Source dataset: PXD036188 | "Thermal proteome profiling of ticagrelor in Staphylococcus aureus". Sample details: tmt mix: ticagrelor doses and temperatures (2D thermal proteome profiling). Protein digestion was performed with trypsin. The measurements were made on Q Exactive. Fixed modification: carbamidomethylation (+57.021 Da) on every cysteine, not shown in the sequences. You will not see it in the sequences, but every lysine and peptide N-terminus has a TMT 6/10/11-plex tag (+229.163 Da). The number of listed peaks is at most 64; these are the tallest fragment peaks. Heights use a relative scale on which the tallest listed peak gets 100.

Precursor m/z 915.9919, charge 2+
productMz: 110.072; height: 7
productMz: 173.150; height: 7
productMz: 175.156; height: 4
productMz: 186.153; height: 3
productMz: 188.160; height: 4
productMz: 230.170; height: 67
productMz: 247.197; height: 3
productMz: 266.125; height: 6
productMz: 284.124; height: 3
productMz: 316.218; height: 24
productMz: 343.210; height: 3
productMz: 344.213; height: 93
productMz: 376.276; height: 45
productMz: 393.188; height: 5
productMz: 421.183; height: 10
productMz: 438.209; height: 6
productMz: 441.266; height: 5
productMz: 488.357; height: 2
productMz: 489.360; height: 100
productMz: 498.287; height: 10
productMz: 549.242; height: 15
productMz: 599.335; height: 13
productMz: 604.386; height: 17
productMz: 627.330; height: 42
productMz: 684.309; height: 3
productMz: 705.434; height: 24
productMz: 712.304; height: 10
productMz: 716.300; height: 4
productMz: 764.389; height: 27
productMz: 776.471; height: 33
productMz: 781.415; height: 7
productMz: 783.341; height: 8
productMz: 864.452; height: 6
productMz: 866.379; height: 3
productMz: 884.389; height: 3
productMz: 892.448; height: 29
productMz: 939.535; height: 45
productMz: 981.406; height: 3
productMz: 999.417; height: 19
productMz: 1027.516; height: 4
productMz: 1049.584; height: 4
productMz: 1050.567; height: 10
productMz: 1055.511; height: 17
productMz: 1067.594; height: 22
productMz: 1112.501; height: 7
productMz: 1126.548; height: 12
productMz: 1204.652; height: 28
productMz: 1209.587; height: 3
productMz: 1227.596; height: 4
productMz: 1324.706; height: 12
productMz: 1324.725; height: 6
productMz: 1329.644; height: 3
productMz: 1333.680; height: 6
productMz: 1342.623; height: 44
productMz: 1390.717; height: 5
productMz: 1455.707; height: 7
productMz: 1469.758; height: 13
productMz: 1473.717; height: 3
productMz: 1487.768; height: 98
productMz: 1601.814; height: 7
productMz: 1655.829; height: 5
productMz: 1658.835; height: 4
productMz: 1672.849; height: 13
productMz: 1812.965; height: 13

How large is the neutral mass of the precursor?
(m/z − 1.00728) × 2 = 1829.969 Da.

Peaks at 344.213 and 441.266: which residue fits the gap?
The gap comes to 97.053. The residue that fits is proline (P), residue mass 97.053.

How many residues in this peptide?
It has 12 residues.

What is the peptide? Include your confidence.
NPGEHQYATDIK - 0.99

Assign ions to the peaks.
489.360,y(2)
1487.768,y(11)
344.213,b(1)
230.170,intact tag
376.276,y(1)
939.535,y(6)
1342.623,b(10)
627.330,b(4)
776.471,y(5)
892.448,b(6)
1204.652,y(8)
764.389,b(5)
316.218,a(1)
705.434,y(4)
1067.594,y(7)
1055.511,b(7)
604.386,y(3)
549.242,int PGEHQ
599.335,a(4)
1469.758,y(11)-H2O
1126.548,b(8)
1050.567,y(7)-NH3
712.304,int PGEHQY
421.183,int PGEH
498.287,b(3)
110.072,imm H
1455.707,b(11)
266.125,int HQ
864.452,a(6)
438.209,b(6)-NH3^2
1390.717,y(10)
441.266,b(2)
1049.584,y(7)-H2O
1027.516,a(7)
1227.596,b(9)
1209.587,b(9)-H2O
284.124,int PGE

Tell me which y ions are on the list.
y1, y2, y3, y4, y5, y6, y7, y8, y10 and y11.

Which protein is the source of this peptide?
Autolysin (gad, Q8GQH4), residues 236 to 247 (other genes whose proteins hold it: 3).